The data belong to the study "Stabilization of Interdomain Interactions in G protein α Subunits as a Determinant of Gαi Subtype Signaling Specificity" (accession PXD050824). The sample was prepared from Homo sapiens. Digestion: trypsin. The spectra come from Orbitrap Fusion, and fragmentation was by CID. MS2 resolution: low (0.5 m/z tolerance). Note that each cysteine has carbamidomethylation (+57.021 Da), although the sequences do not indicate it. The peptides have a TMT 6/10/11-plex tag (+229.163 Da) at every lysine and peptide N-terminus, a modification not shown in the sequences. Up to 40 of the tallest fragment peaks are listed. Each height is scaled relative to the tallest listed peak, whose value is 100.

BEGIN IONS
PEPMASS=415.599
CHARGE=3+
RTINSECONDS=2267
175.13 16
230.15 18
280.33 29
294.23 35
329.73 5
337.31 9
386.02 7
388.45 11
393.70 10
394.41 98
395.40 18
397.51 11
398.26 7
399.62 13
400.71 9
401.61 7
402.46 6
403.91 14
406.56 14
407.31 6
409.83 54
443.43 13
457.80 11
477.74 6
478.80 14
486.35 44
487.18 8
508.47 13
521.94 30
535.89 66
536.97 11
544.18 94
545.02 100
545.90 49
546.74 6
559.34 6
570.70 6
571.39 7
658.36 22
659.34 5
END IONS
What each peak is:
175.13  y1+ +R
230.15  y4++ +QGV
393.70  b3++ +KAQ
457.80  b4++ +Q
486.35  b5++ +G
535.89  b6++ +V
559.34  a1+
294.23  y5++ or b1++
658.36  y6+ or b2+
409.83  precursor-H2O+++
Assignment: KAQQGVR - highly likely
Chemical formula: C48[13C]8H99N15[15N]2O14 | Calculated monoisotopic mass: 1243.7766 Da | Organism: Homo sapiens | Precursor neutral mass: 1243.775 Da | Order not fixed by the main ion series: K1-Q3